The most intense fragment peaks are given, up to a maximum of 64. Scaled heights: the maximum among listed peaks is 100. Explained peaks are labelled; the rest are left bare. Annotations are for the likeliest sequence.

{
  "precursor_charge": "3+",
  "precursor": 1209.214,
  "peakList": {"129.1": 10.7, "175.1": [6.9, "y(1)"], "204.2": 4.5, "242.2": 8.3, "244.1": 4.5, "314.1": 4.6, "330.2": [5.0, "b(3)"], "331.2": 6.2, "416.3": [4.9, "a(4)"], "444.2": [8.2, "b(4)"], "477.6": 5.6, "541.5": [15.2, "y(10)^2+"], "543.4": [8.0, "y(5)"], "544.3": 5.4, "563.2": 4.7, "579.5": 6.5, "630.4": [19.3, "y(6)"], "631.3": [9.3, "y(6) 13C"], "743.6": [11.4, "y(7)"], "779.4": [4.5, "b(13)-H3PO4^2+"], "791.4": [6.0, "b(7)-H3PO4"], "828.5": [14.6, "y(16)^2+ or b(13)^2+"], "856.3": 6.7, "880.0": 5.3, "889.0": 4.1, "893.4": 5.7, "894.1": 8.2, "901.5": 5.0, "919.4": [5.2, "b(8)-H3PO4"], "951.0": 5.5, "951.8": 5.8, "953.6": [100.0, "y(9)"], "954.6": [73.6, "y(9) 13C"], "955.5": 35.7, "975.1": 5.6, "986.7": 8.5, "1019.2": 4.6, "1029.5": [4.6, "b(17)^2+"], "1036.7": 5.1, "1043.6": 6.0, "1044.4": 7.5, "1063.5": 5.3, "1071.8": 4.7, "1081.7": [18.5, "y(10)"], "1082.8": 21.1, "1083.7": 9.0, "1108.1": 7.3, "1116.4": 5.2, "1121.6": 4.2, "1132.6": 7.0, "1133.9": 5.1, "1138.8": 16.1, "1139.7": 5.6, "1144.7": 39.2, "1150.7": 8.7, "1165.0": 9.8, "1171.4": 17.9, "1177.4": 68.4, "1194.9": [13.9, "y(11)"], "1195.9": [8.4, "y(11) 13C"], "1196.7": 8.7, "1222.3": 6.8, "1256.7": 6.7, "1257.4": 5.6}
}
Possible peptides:
1) ISENYS[Phospho]DKS[Phospho]DIENADESSSSILKPLISPAAER: 0.30
2) ISENYS[Phospho]DKSDIENADES[Phospho]SSSILKPLISPAAER: 0.05
3) ISENYS[Phospho]DKSDIENADESSS[Phospho]SILKPLISPAAER: 0.05
4) ISENYS[Phospho]DKSDIENADESSSS[Phospho]ILKPLISPAAER: 0.05
The doubt is over which residue is modified.
Neutral mass: 3624.620 Da

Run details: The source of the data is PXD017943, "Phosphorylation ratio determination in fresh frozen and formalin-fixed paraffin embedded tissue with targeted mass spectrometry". Taxonomy: Homo sapiens. Recorded for this sample: material: fresh frozen brain tissue; clinical group: glioblastoma multiforme. The measurements were made on Orbitrap Fusion Lumos. MS2 resolution: low (0.5 m/z tolerance).